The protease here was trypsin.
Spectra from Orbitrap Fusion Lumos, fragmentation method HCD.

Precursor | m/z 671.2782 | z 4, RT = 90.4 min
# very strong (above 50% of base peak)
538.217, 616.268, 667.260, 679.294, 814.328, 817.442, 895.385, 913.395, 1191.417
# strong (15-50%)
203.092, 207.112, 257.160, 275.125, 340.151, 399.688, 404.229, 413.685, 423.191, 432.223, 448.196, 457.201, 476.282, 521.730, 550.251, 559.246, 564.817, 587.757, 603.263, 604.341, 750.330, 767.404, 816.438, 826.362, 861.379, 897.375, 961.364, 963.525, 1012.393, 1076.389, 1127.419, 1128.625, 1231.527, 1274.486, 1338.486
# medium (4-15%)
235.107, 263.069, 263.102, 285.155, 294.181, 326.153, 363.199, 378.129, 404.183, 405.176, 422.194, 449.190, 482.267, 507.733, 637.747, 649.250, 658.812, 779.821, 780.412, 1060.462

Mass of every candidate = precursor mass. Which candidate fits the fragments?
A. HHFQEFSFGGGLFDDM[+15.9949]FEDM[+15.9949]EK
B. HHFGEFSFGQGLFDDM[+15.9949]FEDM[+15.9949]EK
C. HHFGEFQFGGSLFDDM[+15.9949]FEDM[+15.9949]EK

A, which is HHFQEFSFGGGLFDDM[+15.9949]FEDM[+15.9949]EK. Tally of matched b and y ions: 22 for A, 14 for B and 13 for C.

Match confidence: 99%
Matched peaks:
y3-H2O 2+ 203.092
FS-CO internal 207.112
FS internal 235.107
DM[+15.9949] internal 263.069
FD internal 263.102
b2 275.125
GGGL internal 285.155
b5 2+ 340.151
FDD internal 378.129
b3-H2O 404.183
y3-H2O 405.176
b6 2+ 413.685
b3 422.194
y3 423.191
b7-H2O 2+ 448.196
b7 2+ 457.201
b8-H2O 2+ 521.730
y4 538.217
b4 550.251
b9 2+ 559.246
b10 2+ 587.757
y5-CH4SO 603.263
b11 2+ 616.268
y5-H2O 649.250
y5 667.260
b5 679.294
y6-CH4SO 750.330
y6 814.328
b6 826.362
b7-H2O 895.385
b7 913.395
y7 961.364
y8-CH4SO 1012.393
b8 1060.462
y8 1076.389
y9-CH4SO 1127.419
y9 1191.417
b11 1231.527
y10-CH4SO 1274.486
y10 1338.486